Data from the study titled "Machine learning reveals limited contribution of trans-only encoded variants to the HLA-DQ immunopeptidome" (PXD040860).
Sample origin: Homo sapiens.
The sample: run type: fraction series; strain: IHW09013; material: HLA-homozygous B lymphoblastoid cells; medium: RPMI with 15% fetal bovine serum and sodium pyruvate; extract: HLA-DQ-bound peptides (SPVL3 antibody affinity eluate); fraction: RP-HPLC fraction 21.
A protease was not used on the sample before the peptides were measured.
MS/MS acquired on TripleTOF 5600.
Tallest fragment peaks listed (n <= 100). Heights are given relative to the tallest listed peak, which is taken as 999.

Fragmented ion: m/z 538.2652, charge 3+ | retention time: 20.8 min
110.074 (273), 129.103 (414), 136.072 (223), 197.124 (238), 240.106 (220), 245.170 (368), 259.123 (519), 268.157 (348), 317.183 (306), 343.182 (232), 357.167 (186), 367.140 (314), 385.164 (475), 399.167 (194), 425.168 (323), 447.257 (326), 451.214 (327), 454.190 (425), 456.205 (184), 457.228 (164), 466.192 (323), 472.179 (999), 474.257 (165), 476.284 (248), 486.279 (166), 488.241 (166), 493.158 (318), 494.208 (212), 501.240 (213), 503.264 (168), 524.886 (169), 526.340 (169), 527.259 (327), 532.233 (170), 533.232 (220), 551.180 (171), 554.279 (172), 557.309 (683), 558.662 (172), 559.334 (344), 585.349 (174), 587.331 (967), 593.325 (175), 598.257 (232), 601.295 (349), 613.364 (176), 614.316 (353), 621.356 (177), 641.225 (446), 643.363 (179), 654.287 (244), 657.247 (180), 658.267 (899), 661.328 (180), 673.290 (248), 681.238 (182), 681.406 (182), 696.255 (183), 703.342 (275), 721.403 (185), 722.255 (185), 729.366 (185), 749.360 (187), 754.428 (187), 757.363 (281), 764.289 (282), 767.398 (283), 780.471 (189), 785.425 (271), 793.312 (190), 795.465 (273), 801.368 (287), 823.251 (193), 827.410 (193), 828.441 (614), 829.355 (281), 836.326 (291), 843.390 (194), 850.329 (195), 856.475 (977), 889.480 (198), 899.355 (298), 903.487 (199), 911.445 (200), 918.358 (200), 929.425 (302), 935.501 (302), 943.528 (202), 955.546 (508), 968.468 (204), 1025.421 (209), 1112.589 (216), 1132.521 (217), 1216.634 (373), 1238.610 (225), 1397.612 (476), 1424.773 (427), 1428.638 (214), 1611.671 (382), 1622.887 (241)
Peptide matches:
  KDMLVPTAVWSGGHD | high
Modifications: none
Monoisotopic mass: 1611.7715 Da
Error: +1.4 ppm
Intensity explained: 26%
Bonds covered: 10 of 14
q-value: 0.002
Protein: Lysosomal acid lipase/cholesteryl ester hydrolase (LIPA, P38571)
Position in protein: 331-345
Protein's organism: Homo sapiens
Order taken from the database: K1-D2, L4-V5, G13-D15
Interpreted peaks: 385.164 (y4); 472.179 (y5); 658.267 (y6); 929.425 (y9); 1238.610 (y12); 457.228 (y13 3+); 587.331 (b5); 785.425 (b7); 856.475 (b8); 955.546 (b9); 643.363 (b12 2+); 367.140 (y4-H2O); 456.205 (y9-H2O 2+); 554.279 (y11-H2O 2+); 357.167 (b3-H2O); 559.334 (a5); 110.074 (Imm-H)